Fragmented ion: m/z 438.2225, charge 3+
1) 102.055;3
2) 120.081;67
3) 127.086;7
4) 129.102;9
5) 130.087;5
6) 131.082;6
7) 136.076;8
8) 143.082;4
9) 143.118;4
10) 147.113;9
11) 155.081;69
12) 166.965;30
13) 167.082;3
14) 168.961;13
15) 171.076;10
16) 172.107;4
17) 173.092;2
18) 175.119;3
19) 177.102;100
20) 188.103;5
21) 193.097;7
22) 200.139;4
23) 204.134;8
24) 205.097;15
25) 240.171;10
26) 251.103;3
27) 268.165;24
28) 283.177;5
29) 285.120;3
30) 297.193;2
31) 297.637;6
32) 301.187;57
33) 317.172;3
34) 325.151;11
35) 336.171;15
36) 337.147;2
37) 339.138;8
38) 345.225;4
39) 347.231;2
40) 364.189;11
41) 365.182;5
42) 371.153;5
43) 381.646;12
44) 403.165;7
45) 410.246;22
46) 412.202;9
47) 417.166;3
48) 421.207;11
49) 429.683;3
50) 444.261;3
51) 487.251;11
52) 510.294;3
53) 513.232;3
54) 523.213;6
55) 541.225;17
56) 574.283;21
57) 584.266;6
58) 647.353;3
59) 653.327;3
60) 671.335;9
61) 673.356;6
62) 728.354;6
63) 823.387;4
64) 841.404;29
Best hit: GFPGLP(ox)GPSGEPGK [fairly confident, 90%]
Modifications: oxidation on P6 | Chemical formula: C59H89N15O19 | Calculated monoisotopic mass: 1311.6459 Da | Precursor mass error: -0.2 ppm | Bonds covered: 9 of 13 | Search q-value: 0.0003 | Precursor neutral mass: 1311.646 Da | Residues whose order the peaks leave open: G1-F2, P3-L5, G10-E11
Fragment matches:
a2+ 177.102
internal PG 155.081
immonium F 120.081
y3+ 301.187
y9+ 841.404
internal PGL 268.165
y6+ 574.283
internal P(ox)GPSGE 541.225
b2+ 205.097
y7++ 336.171
y5+ 487.251
y9++ 421.207
internal P(ox)G 171.076
y7+ 671.335
y9-H2O++ 412.202
y1-H2O+ 129.102
y1+ 147.113
y2+ 204.134
internal PG-CO 127.086
y8+ 728.354
internal PSGE 371.153
y1-NH3+ 130.087
y3-H2O+ 283.177
y9-H2O+ 823.387
internal P(ox)G-CO 143.082
immonium E 102.055
y7-H2O+ 653.327

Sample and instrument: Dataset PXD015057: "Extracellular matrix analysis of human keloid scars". Sampled organism(s): Homo sapiens. Conditions of this sample: material: dermis (de-epithelialized skin); extract: 4 M guanidine hydrochloride (integral ECM fraction). Digestion of the proteins employed trypsin. MS/MS acquired on Q Exactive.